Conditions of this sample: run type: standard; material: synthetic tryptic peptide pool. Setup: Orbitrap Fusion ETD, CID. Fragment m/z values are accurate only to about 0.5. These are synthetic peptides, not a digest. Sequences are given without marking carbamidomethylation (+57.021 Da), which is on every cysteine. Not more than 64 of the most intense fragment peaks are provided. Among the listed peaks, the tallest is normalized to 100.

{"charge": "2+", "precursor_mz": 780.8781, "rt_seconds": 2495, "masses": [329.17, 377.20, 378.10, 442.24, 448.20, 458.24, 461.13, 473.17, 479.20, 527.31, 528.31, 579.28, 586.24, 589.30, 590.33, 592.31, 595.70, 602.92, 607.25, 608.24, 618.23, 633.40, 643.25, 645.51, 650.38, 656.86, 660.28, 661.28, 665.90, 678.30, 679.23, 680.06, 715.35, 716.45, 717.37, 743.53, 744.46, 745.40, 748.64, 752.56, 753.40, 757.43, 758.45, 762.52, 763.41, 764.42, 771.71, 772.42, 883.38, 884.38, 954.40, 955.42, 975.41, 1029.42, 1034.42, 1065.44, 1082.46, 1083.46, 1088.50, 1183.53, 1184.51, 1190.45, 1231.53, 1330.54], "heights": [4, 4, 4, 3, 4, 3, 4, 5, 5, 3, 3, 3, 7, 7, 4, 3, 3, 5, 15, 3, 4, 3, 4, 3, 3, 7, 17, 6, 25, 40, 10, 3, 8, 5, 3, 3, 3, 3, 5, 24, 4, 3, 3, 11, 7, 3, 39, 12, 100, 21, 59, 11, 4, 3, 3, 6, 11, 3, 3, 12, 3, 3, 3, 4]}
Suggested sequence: MVFTQAPAEIM(+15.99)GHL (confidence 99%)
Modifications: oxidation on M11
Monoisotopic mass: 1559.7476 Da
Bond coverage: 7 of 13
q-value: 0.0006
Precursor neutral mass: 1559.742 Da
Peptide ends: one end was not made by the enzyme
Order taken from the database: M1-V2, P7-E9, M11-L14
Peaks accounted for: 378.10 b3 | 442.24 y8^2+ | 461.13 b4-H2O | 473.17 y4 | 479.20 b4 | 579.28 a5 | 586.24 y5 | 589.30 b5-H2O | 592.31 y11^2+ | 607.25 b5 | 608.24 b5 M+1 | 650.38 a6 | 660.28 b6-H2O | 665.90 y12^2+ | 678.30 b6 | 679.23 b6 M+1 | 771.71 precursor-H2O^2+ | 883.38 y8 | 884.38 y8 M+1 | 954.40 y9 | 955.42 y9 M+1 | 975.41 b9 | 1065.44 y10-NH3 | 1082.46 y10 | 1083.46 y10 M+1 | 1088.50 b10 | 1183.53 y11 | 1184.51 y11 M+1 | 1330.54 y12